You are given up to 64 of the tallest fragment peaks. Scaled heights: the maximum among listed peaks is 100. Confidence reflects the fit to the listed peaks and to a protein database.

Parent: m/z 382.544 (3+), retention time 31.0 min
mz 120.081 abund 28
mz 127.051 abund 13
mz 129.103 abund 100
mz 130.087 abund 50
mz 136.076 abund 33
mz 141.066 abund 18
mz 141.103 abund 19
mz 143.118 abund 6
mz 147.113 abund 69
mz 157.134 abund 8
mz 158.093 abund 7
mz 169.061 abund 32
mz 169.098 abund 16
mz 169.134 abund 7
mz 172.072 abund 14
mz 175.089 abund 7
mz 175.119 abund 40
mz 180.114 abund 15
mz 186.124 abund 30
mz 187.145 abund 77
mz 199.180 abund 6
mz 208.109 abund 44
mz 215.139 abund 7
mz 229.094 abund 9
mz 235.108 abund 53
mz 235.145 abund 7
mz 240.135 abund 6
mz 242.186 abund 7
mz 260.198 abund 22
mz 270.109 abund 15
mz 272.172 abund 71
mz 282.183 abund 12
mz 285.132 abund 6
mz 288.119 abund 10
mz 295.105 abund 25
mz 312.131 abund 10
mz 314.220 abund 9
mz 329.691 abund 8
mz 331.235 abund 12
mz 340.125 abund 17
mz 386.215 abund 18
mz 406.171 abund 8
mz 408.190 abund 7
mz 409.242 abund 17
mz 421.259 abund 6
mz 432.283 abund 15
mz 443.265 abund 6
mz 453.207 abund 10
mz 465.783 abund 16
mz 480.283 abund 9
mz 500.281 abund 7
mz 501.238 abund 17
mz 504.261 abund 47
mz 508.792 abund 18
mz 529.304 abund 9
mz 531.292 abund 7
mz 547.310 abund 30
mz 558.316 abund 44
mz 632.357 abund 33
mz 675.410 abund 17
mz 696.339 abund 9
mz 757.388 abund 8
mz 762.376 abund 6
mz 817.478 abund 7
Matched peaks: 147.113 y1+ +K, 260.198 y2+ +I, 331.235 y3+ +A, 432.283 y4+ +T, 547.310 y5+ +D, 675.410 y6+ +K, 480.283 y9++ +GNL, 508.792 y10++ +G, 129.103 y1-H2O+, 130.087 y1-NH3+, 242.186 y2-H2O+, 529.304 y5-H2O+, 329.691 y6-NH3++, 500.281 y10-NH3++, 169.061 b2-H2O+, 340.125 b4-H2O+, 453.207 b5-H2O+, 696.339 b7-H2O+, 229.094 internal GGN, 270.109 internal DTA-H2O, 288.119 internal DTA
Sequences that fit:
1. EGGNLKDTAIK	99%
Calculated mass: 1144.6088 Da
Share of listed intensity explained: 36%
Backbone bonds with an ion: 8 of 10
Measured neutral mass: 1144.610 Da

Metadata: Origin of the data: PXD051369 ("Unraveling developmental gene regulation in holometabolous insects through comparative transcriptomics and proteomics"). The sample comes from Bombyx mori. Sample details: material: whole animal; time: pupa, day 3 post-pupation; stage: pupa. Proteins were digested with trypsin. Note that the data were acquired on Orbitrap Exploris 480 with HCD fragmentation.